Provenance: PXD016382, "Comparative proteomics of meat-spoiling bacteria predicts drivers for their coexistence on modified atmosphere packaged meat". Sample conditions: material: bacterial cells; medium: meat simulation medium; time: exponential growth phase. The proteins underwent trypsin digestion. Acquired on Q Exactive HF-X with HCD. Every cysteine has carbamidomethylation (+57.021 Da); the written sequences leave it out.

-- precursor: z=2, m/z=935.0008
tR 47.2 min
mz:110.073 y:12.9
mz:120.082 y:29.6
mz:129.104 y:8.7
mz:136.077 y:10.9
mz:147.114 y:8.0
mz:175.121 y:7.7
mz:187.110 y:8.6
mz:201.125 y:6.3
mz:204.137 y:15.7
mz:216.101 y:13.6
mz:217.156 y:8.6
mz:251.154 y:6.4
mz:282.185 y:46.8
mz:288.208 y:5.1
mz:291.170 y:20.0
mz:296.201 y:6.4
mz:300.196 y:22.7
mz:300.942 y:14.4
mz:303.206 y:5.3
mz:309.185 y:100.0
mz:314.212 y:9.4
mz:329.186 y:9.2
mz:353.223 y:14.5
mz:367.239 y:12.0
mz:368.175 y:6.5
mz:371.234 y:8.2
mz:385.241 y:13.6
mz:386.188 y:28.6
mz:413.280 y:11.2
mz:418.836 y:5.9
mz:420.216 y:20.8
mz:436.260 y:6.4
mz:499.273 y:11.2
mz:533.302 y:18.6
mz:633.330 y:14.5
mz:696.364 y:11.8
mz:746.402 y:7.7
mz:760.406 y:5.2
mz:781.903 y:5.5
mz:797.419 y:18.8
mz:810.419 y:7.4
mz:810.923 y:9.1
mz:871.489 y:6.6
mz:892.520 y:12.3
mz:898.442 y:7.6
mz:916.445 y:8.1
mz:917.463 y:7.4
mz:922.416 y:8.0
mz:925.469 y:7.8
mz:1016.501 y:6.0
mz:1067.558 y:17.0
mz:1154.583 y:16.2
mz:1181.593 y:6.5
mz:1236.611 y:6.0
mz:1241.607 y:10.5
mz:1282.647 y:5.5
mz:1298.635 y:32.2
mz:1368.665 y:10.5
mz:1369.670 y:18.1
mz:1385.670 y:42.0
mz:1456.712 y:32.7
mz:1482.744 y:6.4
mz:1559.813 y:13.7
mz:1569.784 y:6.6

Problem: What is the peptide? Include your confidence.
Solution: VSILASGSSGNVTYIESGK (confidence 0.99)

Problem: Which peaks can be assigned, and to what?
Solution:
y1 147.114
y2 204.137
y3 291.170
y4 420.216
y5 533.302
y6 696.364
y7 797.419
y10 1067.558
y11 1154.583
y12 1241.607
y13 1298.635
y14 1385.670
y15 1456.712
y16 1569.784
b2 187.110
b3 300.196
b4 413.280
y1-H2O 129.104
b3-H2O 282.185
int. ASG 216.101
int. SIL-H2O 296.201
int. SIL 314.212
int. LASG 329.186
Y immonium 136.077

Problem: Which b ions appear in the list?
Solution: b2, b3 and b4.

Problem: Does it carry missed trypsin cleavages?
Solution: No site was missed.